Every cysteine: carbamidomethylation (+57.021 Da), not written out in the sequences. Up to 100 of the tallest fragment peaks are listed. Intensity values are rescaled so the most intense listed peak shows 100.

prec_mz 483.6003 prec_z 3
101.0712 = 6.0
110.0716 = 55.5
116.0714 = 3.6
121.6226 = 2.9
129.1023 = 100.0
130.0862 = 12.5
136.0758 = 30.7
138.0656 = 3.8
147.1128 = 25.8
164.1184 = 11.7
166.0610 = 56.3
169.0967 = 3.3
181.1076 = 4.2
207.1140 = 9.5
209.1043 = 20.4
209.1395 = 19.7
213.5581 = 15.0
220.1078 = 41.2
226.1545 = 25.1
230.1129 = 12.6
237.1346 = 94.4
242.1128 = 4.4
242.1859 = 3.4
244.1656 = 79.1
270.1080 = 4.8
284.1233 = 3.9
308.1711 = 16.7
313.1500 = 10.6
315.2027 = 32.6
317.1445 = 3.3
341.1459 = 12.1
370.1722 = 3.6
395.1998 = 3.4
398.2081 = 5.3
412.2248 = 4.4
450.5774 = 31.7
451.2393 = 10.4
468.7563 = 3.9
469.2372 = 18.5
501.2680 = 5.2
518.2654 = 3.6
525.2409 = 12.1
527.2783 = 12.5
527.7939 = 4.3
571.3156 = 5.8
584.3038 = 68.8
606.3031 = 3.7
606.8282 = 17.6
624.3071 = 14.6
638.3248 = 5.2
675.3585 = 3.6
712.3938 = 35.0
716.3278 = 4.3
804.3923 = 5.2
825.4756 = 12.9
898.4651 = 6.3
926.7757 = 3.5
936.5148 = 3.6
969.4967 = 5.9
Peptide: VHASTQLKGPDAPK
Assignment confidence: very strong, 99%
Precursor mass error: +0.5 ppm; From protein: 6-phosphogluconate dehydrogenase, decarboxylating (DPMN_119591, A0A9D4GMA0); Residues: 299-312; Species: Dreissena polymorpha; Residues the ladder does not order: T5-Q6, P10-D11
Annotation: 101.0712: immonium Q | 110.0716: immonium H | 129.1023: y_1-H2O | 130.0862: y_1-NH3 | 147.1128: y_1 | 169.0967: internal-AP | 181.1076: internal-HA-CO | 209.1043: internal-HA | 209.1395: a_2 | 226.1545: y_2-H2O | 230.1129: internal-TQ | 237.1346: b_2 | 242.1859: internal-LK | 244.1656: y_2 | 270.1080: internal-GPD | 284.1233: internal-PDA | 308.1711: b_3 | 315.2027: y_3 | 317.1445: internal-STQ | 341.1459: internal-GPDA | 395.1998: b_4 | 412.2248: y_4-H2O | 450.5774: y_13+++ | 468.7563: y_9-NH3++ | 527.2783: y_5 | 527.7939: y_10++ | 571.3156: y_11++ | 584.3038: y_6 | 606.3031: b_6-H2O | 606.8282: y_12++ | 624.3071: b_6 | 675.3585: y_13++ | 712.3938: y_7 | 825.4756: y_8 | 936.5148: y_9-NH3

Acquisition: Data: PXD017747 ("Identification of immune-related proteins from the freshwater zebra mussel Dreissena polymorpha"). The sample analysed here came from Dreissena polymorpha. Proteolysis was carried out with trypsin. Instrument for these spectra: Q Exactive HF.